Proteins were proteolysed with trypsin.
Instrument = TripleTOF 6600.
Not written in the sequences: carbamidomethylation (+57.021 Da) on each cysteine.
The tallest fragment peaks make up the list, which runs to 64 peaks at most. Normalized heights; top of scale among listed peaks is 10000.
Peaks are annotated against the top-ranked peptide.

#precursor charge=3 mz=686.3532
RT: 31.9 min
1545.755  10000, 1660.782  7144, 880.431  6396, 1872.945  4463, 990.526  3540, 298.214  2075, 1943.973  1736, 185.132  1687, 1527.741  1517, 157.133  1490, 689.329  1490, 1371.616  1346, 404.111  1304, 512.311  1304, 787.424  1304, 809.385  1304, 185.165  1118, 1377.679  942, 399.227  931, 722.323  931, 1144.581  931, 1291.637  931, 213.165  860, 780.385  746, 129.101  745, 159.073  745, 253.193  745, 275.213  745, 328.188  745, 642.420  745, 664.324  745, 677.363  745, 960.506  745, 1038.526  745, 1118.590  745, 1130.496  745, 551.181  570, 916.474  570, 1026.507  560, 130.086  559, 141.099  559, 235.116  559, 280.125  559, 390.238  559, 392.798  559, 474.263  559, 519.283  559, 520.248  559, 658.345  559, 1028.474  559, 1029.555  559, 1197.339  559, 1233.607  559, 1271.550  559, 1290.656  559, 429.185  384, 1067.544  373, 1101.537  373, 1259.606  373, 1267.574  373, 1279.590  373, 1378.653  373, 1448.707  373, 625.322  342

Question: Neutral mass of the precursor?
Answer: 2056.038 Da. Working: subtract the proton mass 1.00728 from the m/z, then multiply by 3.

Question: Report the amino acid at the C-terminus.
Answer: Lysine, K.

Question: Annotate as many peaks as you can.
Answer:
y2 +KK	275.21
y3 +D	390.24
y4 +E	519.28
y6 +FN	780.39
y8 +PL	990.53
y9 +Q	1118.59
y10 +D	1233.61
y11 +G	1290.66
y12 +S	1377.68
y12++	689.33
y13 +A	1448.71
y14 +P	1545.76
y15 +D	1660.78
y16++ +V	880.43
y17 +I	1872.95
y18 +A	1943.97
b2 +LA	185.13
b3 +I	298.21
b5 +VD	512.31
b11	1067.54
y1-NH3	130.09
y9-NH3	1101.54
y14-H2O	1527.74
a2	157.13
int(IVD)	328.19
int(AIVD)	399.23

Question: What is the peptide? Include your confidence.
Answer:
#1 LAIVDPASGDQPLFNEDKK [firm]

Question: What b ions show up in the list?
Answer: b2, b3, b5 and b11.